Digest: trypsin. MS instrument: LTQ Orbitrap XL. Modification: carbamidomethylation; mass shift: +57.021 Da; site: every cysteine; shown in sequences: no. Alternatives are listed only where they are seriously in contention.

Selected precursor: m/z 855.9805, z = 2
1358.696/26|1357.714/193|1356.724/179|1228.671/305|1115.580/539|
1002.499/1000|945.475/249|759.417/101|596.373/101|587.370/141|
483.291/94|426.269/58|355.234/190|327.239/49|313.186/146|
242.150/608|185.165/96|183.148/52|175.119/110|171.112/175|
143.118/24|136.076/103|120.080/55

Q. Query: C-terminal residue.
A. That is arginine (R).

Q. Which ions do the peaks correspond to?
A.
175.119	y1
587.370	y4
759.417	y6
945.475	y8
1002.499	y9
1115.580	y10
1228.671	y11
1356.724	y12
171.112	b2
242.150	b3
355.234	b4
483.291	b5
596.373	b6
143.118	a2
327.239	a4
313.186	internal-ALQ
426.269	internal-ALQL

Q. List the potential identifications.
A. AVALQLLGGEGDWLLR
Estimated probability: 99%

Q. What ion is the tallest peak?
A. Peak m/z 1002.499 -> y9: the last 9 residues (GGEGDWLLR), charge 1+.

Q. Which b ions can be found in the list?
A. b2, b3, b4, b5 and b6.